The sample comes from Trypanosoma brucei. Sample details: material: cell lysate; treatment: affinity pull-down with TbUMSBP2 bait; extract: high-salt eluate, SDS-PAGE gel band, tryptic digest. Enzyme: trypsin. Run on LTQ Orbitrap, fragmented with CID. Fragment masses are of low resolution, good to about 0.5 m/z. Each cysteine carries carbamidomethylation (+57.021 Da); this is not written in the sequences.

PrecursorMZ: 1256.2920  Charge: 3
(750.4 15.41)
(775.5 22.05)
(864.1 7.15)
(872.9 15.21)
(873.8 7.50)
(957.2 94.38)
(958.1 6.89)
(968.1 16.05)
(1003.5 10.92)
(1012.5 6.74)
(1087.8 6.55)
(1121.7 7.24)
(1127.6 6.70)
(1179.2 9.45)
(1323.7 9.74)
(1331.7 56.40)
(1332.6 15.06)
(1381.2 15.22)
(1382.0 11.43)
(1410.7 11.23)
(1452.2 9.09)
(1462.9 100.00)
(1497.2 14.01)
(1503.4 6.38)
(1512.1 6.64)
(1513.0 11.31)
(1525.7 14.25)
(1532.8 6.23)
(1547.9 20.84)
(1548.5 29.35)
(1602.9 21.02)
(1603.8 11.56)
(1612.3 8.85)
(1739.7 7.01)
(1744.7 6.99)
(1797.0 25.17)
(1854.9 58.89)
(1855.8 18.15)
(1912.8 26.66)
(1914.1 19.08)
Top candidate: GSITSVQAVYVPADDITDPAPATTFSHLDATTVLDR, carrying a sodium ion in place of a proton (+21.982 Da) at an undetermined site
P(correct): 40%
Observed mass: 3765.854 Da
Assigned peaks: 775.5 (y(7)+), 1003.5 (y(9)+), 1744.7 (y(16)+), 872.9 (y(16)++), 1912.8 (y(18)+), 957.2 (y(18)++), 1121.7 (y(21)++), 1179.2 (y(22)++), 1331.7 (y(25)++), 1381.2 (y(26)++), 1462.9 (y(27)++), 1512.1 (y(28)++), 1547.9 (y(29)++), 1410.7 (b(14)+), 1525.7 (b(15)+), 1854.9 (b(18)+), 1012.5 (b(20)++), 1797.0 (b(35)++), 1503.4 (y(28)-H2O++), 1602.9 (y(30)-H2O++), 1855.8 (b(18)+ isotope)